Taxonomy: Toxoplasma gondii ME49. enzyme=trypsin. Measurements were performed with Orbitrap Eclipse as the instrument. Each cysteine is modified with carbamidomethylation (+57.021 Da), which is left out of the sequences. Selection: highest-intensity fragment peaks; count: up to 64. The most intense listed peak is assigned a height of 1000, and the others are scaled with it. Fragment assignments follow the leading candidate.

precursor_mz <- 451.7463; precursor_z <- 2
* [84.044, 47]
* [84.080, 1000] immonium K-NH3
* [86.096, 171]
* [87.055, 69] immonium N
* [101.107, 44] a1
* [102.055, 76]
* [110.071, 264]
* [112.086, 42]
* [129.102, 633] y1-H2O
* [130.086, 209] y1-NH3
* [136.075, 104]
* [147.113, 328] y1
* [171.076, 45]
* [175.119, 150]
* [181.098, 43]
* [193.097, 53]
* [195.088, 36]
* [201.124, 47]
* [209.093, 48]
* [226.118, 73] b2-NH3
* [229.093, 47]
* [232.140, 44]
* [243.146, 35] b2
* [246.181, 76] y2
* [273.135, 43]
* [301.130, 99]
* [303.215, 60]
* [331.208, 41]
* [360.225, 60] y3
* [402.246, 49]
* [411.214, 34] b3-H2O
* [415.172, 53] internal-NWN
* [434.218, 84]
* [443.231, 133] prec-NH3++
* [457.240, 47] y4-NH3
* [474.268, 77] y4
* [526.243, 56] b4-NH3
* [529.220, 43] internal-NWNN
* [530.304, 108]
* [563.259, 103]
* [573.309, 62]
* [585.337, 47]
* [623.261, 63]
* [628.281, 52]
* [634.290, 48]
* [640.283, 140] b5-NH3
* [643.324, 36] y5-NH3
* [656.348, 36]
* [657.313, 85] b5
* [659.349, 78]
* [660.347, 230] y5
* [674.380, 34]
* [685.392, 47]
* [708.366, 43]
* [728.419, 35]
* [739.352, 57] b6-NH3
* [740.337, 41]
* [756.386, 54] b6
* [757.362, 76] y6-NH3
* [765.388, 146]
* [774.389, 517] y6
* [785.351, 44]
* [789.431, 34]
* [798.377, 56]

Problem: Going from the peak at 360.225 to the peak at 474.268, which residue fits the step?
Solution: The gap amounts to 114.043; the matching residue is asparagine (N) at residue mass 114.043.

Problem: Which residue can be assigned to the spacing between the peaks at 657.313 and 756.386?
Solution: For a gap of 99.073, the match is valine (V), with residue mass 99.068.

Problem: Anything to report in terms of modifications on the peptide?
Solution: Negative.

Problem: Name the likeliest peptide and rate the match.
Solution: KNWNNVK - 99%

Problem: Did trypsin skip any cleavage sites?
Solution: No cut occurred after K1, so the count is 1.

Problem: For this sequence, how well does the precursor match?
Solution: m/z (calc) = 451.7458; error = +1.2 ppm.